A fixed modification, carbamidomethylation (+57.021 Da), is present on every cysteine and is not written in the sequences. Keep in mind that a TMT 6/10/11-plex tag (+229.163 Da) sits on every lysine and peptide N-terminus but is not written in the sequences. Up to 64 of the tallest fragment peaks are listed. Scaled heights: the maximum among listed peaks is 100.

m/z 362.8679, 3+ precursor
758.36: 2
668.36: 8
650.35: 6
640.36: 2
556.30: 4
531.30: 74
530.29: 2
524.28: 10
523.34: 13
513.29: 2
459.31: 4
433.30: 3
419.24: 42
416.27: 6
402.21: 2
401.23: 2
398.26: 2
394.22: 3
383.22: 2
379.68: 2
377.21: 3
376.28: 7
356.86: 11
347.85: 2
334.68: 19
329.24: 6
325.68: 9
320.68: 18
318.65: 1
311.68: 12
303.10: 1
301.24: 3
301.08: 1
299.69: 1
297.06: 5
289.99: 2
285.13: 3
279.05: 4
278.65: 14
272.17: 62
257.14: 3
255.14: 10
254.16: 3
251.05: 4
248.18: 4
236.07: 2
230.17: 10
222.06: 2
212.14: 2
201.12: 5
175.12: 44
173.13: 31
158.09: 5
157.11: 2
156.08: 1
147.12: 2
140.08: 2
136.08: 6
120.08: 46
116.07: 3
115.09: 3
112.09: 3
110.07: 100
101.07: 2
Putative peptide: VSDHFPR
Est. probability: 0.99
Modified residues: only the fixed ones
Formula: C46[13C]4H76N13[15N]O13
Calculated monoisotopic mass: 1085.5821 Da
Share of listed intensity explained: 76%
Protein: 4Fe-4S dicluster domain-containing protein (DQK91_16385, A0A6P1ZD44)
Organism: Oceanidesulfovibrio marinus
Neutral mass: 1085.582 Da
Cleavage: one end was not made by the enzyme
Order not shown by the fragments: none
Identified fragments: 110.07 immonium H, 112.09 immonium R-NH3, 120.08 immonium F, 157.11 y1-H2O, 158.09 y1-NH3, 175.12 y1, 230.17 tag ion, 254.16 y2-H2O, 255.14 y2-NH3, 257.14 int HF-CO, 272.17 y2, 278.65 y4^2+, 285.13 int HF, 301.24 a1, 325.68 b4-H2O^2+, 329.24 b1, 334.68 b4^2+, 356.86 prec-H2O^3+, 379.68 y6^2+, 398.26 b2-H2O, 401.23 y3-H2O, 402.21 y3-NH3, 416.27 b2, 419.24 y3, 513.29 b3-H2O, 531.30 b3, 556.30 y4, 640.36 a4, 650.35 b4-H2O, 668.36 b4, 758.36 y6

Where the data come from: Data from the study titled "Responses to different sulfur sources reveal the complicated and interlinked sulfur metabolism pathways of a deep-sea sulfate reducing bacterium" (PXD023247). The sample derives from Oceanidesulfovibrio marinus. A sulfate-reducing bacterium isolated from deep-sea cold seep sediment was grown in sulfate-reducing medium with different added sulfur sources (sulfate, thiosulfate, sulfite, sulfide) or incubated in situ at a cold seep versus the laboratory, and its proteome was compared by TMT-labelled quantitative proteomics. The runs are high-pH reverse-phase fractions of a pooled TMT-labelled peptide mixture. The sample: run type: fraction series; strain: CS1; material: cells. Enzymatic digestion was performed using trypsin. The fragmentation method was HCD, and the measurements were made on Q Exactive Plus.